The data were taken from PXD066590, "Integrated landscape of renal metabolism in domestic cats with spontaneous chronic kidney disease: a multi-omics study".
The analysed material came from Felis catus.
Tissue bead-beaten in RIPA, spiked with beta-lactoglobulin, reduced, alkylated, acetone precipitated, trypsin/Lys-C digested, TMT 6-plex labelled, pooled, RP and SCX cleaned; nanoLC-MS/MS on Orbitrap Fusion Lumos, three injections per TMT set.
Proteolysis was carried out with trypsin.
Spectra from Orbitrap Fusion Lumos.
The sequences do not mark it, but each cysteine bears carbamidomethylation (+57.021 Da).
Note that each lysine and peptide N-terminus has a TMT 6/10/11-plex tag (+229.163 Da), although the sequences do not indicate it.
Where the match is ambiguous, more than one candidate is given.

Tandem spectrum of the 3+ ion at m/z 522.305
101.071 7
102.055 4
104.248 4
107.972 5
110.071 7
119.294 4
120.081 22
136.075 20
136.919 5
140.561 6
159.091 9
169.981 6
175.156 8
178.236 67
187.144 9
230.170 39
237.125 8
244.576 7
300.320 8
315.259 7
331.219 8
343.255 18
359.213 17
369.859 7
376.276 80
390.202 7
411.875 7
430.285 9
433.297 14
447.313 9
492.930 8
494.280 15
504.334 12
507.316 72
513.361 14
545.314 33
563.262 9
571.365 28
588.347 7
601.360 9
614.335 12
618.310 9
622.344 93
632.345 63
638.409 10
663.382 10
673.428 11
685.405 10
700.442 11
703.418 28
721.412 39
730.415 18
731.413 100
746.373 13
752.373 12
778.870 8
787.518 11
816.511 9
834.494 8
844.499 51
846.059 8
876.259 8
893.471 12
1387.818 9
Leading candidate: ISDSVLVDMK
Match probability: 99%
Mods: only the fixed ones
Elemental formula: C63[13C]8H123N13[15N]2O21S
Matched intensity: 55%
Observed mass: 1563.893 Da
Order not shown by the fragments: none
Ions assigned: b5 = 731.413; y3 = 622.344; y1 = 376.276; y2 = 507.316; b4 = 632.345; b6 = 844.499; y4 = 721.412; whole tag = 230.170; b3 = 545.314; a5 = 703.418; b1 = 343.255; b4-H2O = 614.335; b2 = 430.285; y5 = 834.494; a1 = 315.259